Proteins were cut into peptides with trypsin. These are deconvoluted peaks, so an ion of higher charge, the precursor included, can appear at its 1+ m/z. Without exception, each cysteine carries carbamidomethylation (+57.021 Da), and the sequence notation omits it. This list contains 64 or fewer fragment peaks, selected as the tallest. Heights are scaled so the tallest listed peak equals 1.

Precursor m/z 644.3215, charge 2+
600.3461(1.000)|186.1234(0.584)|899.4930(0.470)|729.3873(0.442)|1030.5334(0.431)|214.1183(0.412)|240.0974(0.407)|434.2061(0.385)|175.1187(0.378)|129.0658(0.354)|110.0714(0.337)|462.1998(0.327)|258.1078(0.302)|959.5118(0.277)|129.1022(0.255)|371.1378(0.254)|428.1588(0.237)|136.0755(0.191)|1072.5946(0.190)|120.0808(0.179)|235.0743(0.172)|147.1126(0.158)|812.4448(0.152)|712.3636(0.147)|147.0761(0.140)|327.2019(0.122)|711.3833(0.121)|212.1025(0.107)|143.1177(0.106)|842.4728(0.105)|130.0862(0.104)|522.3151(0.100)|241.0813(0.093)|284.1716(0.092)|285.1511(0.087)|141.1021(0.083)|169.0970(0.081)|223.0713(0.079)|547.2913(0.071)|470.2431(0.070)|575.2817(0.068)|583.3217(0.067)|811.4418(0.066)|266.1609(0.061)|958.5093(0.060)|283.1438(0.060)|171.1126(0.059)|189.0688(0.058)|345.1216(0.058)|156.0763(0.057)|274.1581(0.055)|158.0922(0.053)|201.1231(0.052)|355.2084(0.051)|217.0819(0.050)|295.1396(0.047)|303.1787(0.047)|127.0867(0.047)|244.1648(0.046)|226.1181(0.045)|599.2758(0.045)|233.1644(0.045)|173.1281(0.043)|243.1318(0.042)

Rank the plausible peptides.
EQMGIEPSLQR (99%)

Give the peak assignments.
internal GI-CO (143.1177), y1-NH3 (158.0922), internal GI (171.1126), internal SL-CO (173.1281), y1 (175.1187), internal MG (189.0688), internal SL (201.1231), b2-H2O (240.0974), b2-NH3 (241.0813), internal IE (243.1318), b2 (258.1078), y2 (303.1787), b3-H2O (371.1378), b4-H2O (428.1588), y5-NH3 (583.3217), y5 (600.3461), y6-H2O (711.3833), y6-NH3 (712.3636), y6 (729.3873), y7 (842.4728), y8 (899.4930), y9 (1030.5334)

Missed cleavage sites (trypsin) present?
Count: 0.